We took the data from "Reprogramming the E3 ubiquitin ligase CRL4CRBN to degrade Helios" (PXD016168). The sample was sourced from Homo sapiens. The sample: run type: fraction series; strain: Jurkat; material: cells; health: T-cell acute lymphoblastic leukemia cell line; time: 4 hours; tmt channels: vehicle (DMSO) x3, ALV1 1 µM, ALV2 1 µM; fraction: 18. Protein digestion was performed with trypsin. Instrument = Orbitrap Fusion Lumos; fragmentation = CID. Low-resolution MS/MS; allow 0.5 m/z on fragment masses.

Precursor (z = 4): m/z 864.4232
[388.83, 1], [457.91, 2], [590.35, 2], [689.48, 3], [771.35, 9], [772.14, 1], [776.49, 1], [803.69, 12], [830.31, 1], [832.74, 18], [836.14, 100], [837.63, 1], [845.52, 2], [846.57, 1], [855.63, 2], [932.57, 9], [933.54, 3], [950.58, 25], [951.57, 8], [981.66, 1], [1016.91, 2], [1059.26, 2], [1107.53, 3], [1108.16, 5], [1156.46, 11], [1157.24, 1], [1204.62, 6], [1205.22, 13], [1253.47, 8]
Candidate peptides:
1. (+229.16)-C(+57.02)EAVSSSPPPPPC(+57.02)AQNPLHPSPSHSAC(+57.02)K(+229.16), probable, 90%
Mods: a TMT 6/10/11-plex tag on the N-terminus, carbamidomethylation on C1, carbamidomethylation on C13, carbamidomethylation on C27 and a TMT 6/10/11-plex tag on K28 | Formula: C141[13C]8H234N40[15N]2O46S3 | Calculated monoisotopic mass: 3453.6634 Da | Intensity explained: 80% | Backbone bonds with an ion: 7 of 27 | Organism: Homo sapiens | Observed mass: 3453.664 Da | Stretches of unproven order: C1-V4, P12-K28
Explained peaks: 1059.26 y17^2, 1107.53 y18^2, 1156.46 y19^2, 771.35 y19^3, 1204.62 y20^2, 803.69 y20^3, 1253.47 y21^2, 836.14 y21^3, 689.48 b4, 776.49 b5, 950.58 b7, 845.52 b6-H2O, 932.57 b7-H2O, 846.57 b6-H2O isotope, 933.54 b7-H2O isotope, 951.57 b7 isotope